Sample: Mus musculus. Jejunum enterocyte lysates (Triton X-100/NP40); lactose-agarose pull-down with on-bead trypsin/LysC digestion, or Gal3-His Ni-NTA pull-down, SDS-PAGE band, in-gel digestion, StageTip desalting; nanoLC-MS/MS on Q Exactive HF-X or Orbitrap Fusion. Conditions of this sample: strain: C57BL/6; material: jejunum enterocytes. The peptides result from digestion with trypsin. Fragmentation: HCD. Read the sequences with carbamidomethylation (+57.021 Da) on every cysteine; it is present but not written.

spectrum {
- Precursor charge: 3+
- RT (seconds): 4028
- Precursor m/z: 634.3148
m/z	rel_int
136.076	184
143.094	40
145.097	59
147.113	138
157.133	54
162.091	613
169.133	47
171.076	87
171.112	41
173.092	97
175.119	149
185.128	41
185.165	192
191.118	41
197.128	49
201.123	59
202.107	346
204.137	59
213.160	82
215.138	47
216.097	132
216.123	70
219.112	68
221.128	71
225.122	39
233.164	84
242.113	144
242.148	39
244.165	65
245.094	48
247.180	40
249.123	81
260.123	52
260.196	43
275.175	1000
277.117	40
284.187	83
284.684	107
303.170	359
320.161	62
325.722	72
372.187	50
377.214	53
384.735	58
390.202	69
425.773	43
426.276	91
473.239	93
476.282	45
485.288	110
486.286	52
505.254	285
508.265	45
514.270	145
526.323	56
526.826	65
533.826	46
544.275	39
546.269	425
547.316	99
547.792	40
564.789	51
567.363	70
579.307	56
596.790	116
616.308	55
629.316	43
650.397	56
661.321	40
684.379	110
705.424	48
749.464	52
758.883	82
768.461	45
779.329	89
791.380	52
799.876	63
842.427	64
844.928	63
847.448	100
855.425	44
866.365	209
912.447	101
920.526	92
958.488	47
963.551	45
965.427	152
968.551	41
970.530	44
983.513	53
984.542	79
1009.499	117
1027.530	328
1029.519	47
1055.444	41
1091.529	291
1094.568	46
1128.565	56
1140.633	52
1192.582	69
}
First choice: [Delta:H(2)C(2)]-IYSTAFTPM[Oxidation]YHAVTTR, probability 0.80; another sequence or form, probability 0.20
Neutral mass: 1899.923 Da
Ion assignments: 136.08 (imm(Y)), 175.12 (y1), 242.11 (internal-STA-H2O), 260.12 (internal-STA), 275.18 (a2), 303.17 (b2), 320.16 (internal-TAF), 372.19 (b3-H2O), 377.21 (y3), 390.20 (b3), 473.24 (b4-H2O), 476.28 (y4), 514.27 (y9-CH4SO²⁺), 544.28 (b5-H2O), 546.27 (y9²⁺), 547.32 (y5), 564.79 (y10-CH4SO²⁺), 596.79 (y10²⁺), 661.32 (y11-H2O²⁺), 684.38 (y6), 847.45 (y7), 1027.53 (y9-CH4SO), 1091.53 (y9), 1192.58 (y10)